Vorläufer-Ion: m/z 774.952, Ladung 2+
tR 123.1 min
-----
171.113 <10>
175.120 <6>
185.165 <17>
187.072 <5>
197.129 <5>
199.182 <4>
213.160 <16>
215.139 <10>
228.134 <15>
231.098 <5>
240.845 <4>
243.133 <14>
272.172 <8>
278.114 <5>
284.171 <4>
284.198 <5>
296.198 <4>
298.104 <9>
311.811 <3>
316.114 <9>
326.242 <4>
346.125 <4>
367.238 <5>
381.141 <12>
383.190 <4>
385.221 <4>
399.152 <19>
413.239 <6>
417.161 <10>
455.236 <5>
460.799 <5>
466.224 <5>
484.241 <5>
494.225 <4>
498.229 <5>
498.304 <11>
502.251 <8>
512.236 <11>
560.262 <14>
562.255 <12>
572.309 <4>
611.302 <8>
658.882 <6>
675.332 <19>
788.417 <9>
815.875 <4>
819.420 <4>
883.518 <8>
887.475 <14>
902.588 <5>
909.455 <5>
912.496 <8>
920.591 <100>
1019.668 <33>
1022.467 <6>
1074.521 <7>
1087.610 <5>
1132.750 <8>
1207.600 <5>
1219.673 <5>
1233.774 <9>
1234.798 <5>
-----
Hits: {"EGETIVPLVILTHK": 0.99}
Chemical formula: C71H121N17O21
Theoretical neutral mass: 1547.8923 Da
Explained intensity: 52%
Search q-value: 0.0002
From protein: Homoserine dehydrogenase (thrA, O67677)
Residues: 389-402
Precursor neutral mass: 1547.889 Da
Residues the ladder does not order: E1-G2, P7-I10, H13-K14
Annotated peaks: y2 at 284.17, y3 at 385.22, y4 at 498.30, y8 at 920.59, y8++ at 460.80, y9 at 1019.67, y10 at 1132.75, y11 at 1233.77, b2 at 187.07, b3 at 316.11, b4 at 417.16, y8-H2O at 902.59, b3-H2O at 298.10, b4-H2O at 399.15, b5-H2O at 512.24, b6-H2O at 611.30, int(IV-CO) at 185.17, int(VP) at 197.13, int(IV) at 213.16, int(TI) at 215.14, int(ET) at 231.10, int(LVI) at 326.24

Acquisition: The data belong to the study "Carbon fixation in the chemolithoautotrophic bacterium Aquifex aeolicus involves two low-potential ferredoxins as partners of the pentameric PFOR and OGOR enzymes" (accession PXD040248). Organism: Aquifex aeolicus. Sample conditions: strain: VF5; material: cells; medium: SME mineral medium with H2/CO2 and thiosulfate; time: late exponential phase; extract: soluble fraction. The protease used was trypsin. Instrument: Q Exactive (fragmentation by HCD).